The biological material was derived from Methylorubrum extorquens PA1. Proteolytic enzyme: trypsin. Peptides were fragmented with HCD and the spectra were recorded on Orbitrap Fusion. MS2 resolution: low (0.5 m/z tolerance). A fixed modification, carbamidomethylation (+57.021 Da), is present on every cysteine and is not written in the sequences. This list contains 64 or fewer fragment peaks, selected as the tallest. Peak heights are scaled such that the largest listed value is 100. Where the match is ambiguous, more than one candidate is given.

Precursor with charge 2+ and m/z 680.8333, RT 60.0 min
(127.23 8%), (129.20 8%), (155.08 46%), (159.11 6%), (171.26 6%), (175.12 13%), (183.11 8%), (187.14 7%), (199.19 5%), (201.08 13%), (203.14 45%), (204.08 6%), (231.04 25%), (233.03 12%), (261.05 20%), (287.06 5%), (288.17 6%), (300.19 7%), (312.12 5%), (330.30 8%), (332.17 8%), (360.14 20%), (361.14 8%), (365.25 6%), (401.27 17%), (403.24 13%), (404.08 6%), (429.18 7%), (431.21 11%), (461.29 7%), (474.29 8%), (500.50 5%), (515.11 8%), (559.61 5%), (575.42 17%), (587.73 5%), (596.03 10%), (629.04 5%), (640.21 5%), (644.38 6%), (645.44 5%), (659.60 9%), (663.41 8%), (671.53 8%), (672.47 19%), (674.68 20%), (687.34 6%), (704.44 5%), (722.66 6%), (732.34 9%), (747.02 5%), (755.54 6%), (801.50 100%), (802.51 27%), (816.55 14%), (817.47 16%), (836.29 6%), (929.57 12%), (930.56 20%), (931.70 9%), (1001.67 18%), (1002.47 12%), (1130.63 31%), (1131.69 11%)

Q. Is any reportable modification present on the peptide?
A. No.

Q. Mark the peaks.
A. 175.12 [y1 +R], 474.29 [y3 +LW], 575.42 [y4 +T], 704.44 [y5 +E], 801.50 [y6 +P], 401.27 [y6^2], 930.56 [y7 +E], 1001.67 [y8 +A], 1130.63 [y9 +E], 231.04 [b2 +VM], 360.14 [b3 +E], 431.21 [b4 +A], 687.34 [y5-17], 203.14 [a2], 332.17 [a3], 403.24 [a4], 159.11 [immonium W], 802.51 [y6 13C], 931.70 [y7 13C], 1002.47 [y8 13C], 1131.69 [y9 13C]

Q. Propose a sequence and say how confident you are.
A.
* VMEAEPETLWR (0.99)